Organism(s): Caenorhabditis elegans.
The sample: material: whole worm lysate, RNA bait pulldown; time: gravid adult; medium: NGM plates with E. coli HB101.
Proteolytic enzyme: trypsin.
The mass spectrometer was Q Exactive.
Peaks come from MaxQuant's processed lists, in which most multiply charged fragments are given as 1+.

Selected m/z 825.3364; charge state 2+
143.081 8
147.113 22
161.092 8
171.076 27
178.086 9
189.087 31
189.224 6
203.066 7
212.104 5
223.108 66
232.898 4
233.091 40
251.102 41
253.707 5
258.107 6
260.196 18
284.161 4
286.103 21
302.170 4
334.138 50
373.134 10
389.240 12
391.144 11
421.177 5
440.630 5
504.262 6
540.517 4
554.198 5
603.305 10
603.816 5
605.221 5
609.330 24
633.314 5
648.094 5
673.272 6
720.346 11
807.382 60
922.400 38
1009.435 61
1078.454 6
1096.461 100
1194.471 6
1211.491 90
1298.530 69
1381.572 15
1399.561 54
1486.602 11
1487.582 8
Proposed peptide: YSTSDSSDSSEN[Deamidated]ELK - 0.98
Modified residues: deamidation on N12 | Error: -0.3 ppm | Explained intensity: 85% | Bonds covered: 14 of 14 | Observed mass: 1648.658 Da
Annotated peaks: 147.113 [y1], 260.196 [y2], 389.240 [y3], 504.262 [y4], 633.314 [y5], 720.346 [y6], 807.382 [y7], 922.400 [y8], 1009.435 [y9], 1096.461 [y10], 1211.491 [y11], 1298.530 [y12], 1399.561 [y13], 1486.602 [y14], 251.102 [b2], 1078.454 [y10-H2O], 1194.471 [y11-NH3], 1381.572 [y13-H2O], 233.091 [b2-H2O], 334.138 [b3-H2O], 421.177 [b4-H2O], 223.108 [a2], 161.092 [int. ST-CO], 171.076 [int. ST-H2O], 189.087 [int. ST], 203.066 [int. SD], 391.144 [int. STSD]